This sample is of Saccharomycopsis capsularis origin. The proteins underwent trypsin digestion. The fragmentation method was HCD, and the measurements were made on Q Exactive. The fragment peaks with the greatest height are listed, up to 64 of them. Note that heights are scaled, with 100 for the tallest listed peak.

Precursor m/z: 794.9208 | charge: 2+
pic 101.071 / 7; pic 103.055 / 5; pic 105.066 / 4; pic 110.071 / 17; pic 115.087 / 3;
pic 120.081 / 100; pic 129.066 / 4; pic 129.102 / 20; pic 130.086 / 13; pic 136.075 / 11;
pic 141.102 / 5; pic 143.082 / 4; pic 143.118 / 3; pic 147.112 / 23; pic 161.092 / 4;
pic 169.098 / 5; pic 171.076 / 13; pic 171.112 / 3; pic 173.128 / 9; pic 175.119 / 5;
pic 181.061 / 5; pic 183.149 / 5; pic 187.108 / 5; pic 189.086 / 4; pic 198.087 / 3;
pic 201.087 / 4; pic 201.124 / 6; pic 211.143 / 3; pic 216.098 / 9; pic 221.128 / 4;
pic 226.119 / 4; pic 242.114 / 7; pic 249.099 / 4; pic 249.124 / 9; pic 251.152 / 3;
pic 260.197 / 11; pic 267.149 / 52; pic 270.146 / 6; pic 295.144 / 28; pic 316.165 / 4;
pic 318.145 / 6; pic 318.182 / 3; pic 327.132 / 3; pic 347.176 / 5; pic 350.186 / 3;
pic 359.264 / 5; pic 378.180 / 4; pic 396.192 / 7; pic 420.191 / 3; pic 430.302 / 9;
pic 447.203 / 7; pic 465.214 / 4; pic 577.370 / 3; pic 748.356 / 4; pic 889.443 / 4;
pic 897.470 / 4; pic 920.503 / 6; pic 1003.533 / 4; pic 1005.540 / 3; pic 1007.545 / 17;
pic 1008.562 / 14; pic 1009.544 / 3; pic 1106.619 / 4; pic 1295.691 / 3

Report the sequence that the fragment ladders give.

The precursor appears at m/z 794.9208 with charge 2+; its neutral mass is 1587.827 Da.

Starting from water plus a proton (19.018), the y series reads from the C-terminus:
y1 147.112: +128.094 = K
y2 260.197: +113.085 = L/I
y3 359.264: +99.067 = V
y4 430.302: +71.038 = A
y5 577.370: +147.068 = F
y 1007.545: +430.175 = unidentified residues
y 1106.619: +99.074 = V
From: last y ion; to: whole peptide (MH+); difference: 482.22 = unidentified residues

b ladder, read from the N-terminal end, beginning with a proton (1.007):
b2 295.144: +294.137 = a mass that would fit F + F
b3 396.192: +101.048 = T

Between the cleavages of b 396.192 and y 1106.619, by the precursor mass: 87.03 = S

Putting the steps together: [294.137 Da]TSV[430.175 Da]FAVLK. This is not a full sequence. L is written for L/I.

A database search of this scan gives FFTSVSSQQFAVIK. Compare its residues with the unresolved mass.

294.137 Da is FF, whose residues add up to 294.137.
430.175 Da is SSQQ, whose residues add up to 430.181.
Peptide mass: 1587.830 Da (calculated).

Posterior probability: 99%
Interpreted peaks:
147.112 y1
260.197 y2
359.264 y3
430.302 y4
577.370 y5
1007.545 y9
1106.619 y10
295.144 b2
396.192 b3
129.102 y1-H2O
130.086 y1-NH3
378.180 b3-H2O
465.214 b4-H2O
267.149 a2
143.118 int(AV-CO)
161.092 int(TS-CO)
169.098 int(SV-H2O)
171.076 int(TS-H2O)
171.112 int(AV)
187.108 int(SV)
189.086 int(TS)
198.087 int(SQ-H2O)
216.098 int(SQ)
221.128 int(FT-CO)
249.124 int(FT)
318.182 int(FAV)
101.071 imm(Q)
120.081 imm(F)